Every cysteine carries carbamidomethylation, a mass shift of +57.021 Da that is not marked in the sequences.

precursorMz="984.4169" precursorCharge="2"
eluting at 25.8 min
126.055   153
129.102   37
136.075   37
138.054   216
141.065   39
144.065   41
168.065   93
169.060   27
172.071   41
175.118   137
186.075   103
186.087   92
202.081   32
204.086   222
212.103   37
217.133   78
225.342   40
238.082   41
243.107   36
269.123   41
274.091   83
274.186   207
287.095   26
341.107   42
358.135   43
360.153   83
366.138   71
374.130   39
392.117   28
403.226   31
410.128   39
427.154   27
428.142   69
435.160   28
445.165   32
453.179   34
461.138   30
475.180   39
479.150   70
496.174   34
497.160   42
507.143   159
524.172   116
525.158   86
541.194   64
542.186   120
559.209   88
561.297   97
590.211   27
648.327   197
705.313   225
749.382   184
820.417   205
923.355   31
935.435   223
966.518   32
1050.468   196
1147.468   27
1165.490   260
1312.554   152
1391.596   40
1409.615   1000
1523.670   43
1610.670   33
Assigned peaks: 175.12 y1 +R | 274.19 y2 +V | 403.23 y3 +E | 561.30 y5 +GT | 648.33 y6 +S | 749.38 y7 +T | 820.42 y8 +A | 935.44 y9 +D | 1050.47 y10 +D | 1165.49 y11 +D | 1312.55 y12 +F | 1409.62 y13 +P | 705.31 y13++ | 1523.67 y14 +N | 1610.67 y15 +S | 186.09 b2 +AN | 243.11 b3 +G | 358.14 b4 +D | 445.17 b5 +S | 559.21 b6 +N | 1147.47 y11-H2O | 1391.60 y13-H2O | 169.06 b2-NH3 | 341.11 b4-NH3 | 427.15 b5-H2O | 428.14 b5-NH3 | 541.19 b6-H2O | 542.19 b6-NH3 | 172.07 internal NG | 202.08 internal SN | 212.10 internal NP | 287.10 internal NGD | 360.15 internal PFD | 374.13 internal NGDS | 475.18 internal PFDD | 590.21 internal PFDDD
Candidates:
- ANGDSNPFDDDATSGTEVR (almost certain)
Modifications: none | Matched intensity: 68% | Bonds covered: 16 of 18 | From protein: Protein kinase C and casein kinase substrate in neurons protein 2 (PACSIN2, Q9UNF0) | Location: 412-430 | Taxon: Homo sapiens | Stretches of unproven order: A1-N2, G15-T16

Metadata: This one is from Homo sapiens. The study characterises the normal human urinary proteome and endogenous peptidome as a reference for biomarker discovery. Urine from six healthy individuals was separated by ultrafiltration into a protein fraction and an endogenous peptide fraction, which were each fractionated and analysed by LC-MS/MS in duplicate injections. The sample: material: urine; clinical group: healthy; extract: protein fraction (ultrafiltration retentate, digested); fraction: fraction 3-5; method: LC-MS/MS, Q Exactive. MS/MS fragmentation: HCD.